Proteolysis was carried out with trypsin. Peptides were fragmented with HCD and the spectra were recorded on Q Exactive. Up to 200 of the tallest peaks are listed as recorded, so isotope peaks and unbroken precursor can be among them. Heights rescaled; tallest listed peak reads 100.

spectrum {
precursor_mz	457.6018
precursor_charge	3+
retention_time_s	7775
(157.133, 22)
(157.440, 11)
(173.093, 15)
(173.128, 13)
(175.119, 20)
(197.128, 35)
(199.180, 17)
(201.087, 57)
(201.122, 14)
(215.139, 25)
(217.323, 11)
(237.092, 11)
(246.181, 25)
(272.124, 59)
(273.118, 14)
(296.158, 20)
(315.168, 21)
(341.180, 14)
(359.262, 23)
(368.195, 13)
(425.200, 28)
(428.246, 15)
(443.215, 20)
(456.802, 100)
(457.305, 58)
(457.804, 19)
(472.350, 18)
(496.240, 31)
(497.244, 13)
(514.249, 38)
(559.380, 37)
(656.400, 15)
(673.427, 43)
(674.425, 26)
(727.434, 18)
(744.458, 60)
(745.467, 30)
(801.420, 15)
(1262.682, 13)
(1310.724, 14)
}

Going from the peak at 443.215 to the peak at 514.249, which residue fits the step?
Subtraction gives 71.034, which matches the residue mass of alanine (A) (71.037).

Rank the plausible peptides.
EIAEAIANSLLVK
Confidence in the match: confident, 99%

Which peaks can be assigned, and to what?
246.181 is y2 | 359.262 is y3 | 472.350 is y4 | 559.380 is y5 | 673.427 is y6 | 744.458 is y7 | 443.215 is b4 | 514.249 is b5 | 656.400 is y6-NH3 | 727.434 is y7-NH3 | 296.158 is b3-H2O | 425.200 is b4-H2O | 496.240 is b5-H2O | 215.139 is a2 | 173.093 is AE-CO internal | 173.128 is SL-CO internal | 201.087 is AE internal | 201.122 is SL internal | 272.124 is AEA internal | 273.118 is ANS internal | 315.168 is NSL internal | 497.244 is b5-H2O M+1 | 674.425 is y6 M+1 | 745.467 is y7 M+1

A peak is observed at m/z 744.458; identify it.
At m/z 744.458: y7, corresponding to the last 7 residues (ANSLLVK), charge 1+.

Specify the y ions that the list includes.
y2, y3, y4, y5, y6 and y7.

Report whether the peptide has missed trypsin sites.
None.

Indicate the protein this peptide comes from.
Arginine biosynthesis bifunctional protein ArgJ (argJ, O67100), residues 273 to 285.